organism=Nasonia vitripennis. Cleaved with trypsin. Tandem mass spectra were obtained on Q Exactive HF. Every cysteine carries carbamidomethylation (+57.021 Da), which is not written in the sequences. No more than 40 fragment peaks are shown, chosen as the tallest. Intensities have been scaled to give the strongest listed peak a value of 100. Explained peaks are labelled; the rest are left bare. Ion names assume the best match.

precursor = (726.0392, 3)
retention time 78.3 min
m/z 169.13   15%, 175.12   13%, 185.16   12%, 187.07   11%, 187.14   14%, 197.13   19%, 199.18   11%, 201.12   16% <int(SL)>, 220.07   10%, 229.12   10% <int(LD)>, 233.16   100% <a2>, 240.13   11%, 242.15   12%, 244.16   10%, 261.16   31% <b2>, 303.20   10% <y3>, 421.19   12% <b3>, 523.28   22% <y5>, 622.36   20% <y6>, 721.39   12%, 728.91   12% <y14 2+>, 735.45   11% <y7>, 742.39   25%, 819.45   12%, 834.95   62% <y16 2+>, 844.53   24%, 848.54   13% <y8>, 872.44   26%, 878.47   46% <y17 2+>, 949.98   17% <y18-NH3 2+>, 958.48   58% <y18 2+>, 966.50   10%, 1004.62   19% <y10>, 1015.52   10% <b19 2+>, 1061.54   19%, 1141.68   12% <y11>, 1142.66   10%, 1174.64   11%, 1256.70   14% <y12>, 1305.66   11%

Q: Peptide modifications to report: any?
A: Nope.

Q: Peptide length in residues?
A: The peptide is 20 residues long.

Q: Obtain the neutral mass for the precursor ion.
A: The neutral mass is 2175.096 Da, from (m/z − 1.00728) × 3.

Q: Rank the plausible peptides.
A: FLCSPDSLDHGVLIVGYGVK
Confidence: very strong, 99%

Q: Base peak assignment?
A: m/z: 233.16 | Ion: a2 | Description: the first 2 residues (FL), charge 1+, minus CO

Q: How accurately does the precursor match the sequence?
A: We calculate m/z 726.0418, so the error is -3.5 ppm.

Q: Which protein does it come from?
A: Cysteine proteinase CG12163 (100123649, A0A7M7G8P9), residues 968 to 987.

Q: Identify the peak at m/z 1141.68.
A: The peak at m/z 1141.68 belongs to y11, i.e. the last 11 residues (HGVLIVGYGVK), charge 1+.